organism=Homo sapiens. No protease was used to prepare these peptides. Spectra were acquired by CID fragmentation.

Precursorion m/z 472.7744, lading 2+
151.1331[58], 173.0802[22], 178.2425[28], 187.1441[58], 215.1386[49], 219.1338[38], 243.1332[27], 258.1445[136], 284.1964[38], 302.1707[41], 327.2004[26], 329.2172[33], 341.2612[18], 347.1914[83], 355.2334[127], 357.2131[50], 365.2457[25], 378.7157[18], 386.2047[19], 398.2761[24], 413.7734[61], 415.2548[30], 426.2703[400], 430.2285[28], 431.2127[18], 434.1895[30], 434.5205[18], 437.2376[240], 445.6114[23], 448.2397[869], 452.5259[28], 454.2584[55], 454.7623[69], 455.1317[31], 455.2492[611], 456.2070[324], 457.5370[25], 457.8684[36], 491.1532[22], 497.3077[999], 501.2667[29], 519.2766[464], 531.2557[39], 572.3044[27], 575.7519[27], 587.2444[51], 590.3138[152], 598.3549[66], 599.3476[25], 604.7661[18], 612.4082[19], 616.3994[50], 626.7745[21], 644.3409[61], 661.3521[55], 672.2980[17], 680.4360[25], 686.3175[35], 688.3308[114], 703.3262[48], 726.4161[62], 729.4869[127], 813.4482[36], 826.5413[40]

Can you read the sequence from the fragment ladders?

Precursor neutral mass is 943.534 Da (m/z 472.7744, charge state 2+).

Stepping through the y ions from the C-terminus, beginning from water plus a proton (19.018):
y2 219.1338: +200.1160 = possibly L/I + S, or T + V
y3 347.1914: +128.0576 = Q
y4 448.2397: +101.0483 = T
y5 519.2766: +71.0369 = A
y6 590.3138: +71.0372 = A
y7 661.3521: +71.0383 = A
From the final y ion to the full peptide (MH+): 283.19 = a gap, left open

b series, N-terminal end first, starting from the mass of a proton (1.007):
b 284.1964: +283.1891 = a gap, left open
b 355.2334: +71.0370 = A
b 426.2703: +71.0369 = A
b 497.3077: +71.0374 = A
b 598.3549: +101.0472 = T
b 726.4161: +128.0612 = Q
b 813.4482: +87.0321 = S
Mass difference, last b ion to MH+ minus H2O: 113.08 = L/I

What the steps support is [gap 283.1891]AAATQSL; they leave the rest open. L stands for leucine or isoleucine, which have the same mass.

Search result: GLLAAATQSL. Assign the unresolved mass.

- GLL: calculated 283.190, observed 283.1891
Total: 943.534 Da calculated, 943.534 Da from the precursor.

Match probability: 99%
Peak identities: 219.1338 = y2 | 284.1964 = b3 | 327.2004 = int LAAA | 347.1914 = y3 | 355.2334 = b4 | 398.2761 = a5 | 426.2703 = b5 | 430.2285 = y4-18 | 431.2127 = y4-17 | 448.2397 = y4 | 497.3077 = b6 | 501.2667 = y5-18 | 519.2766 = y5 | 572.3044 = y6-18 | 590.3138 = y6 | 598.3549 = b7 | 661.3521 = y7 | 726.4161 = b8 | 813.4482 = b9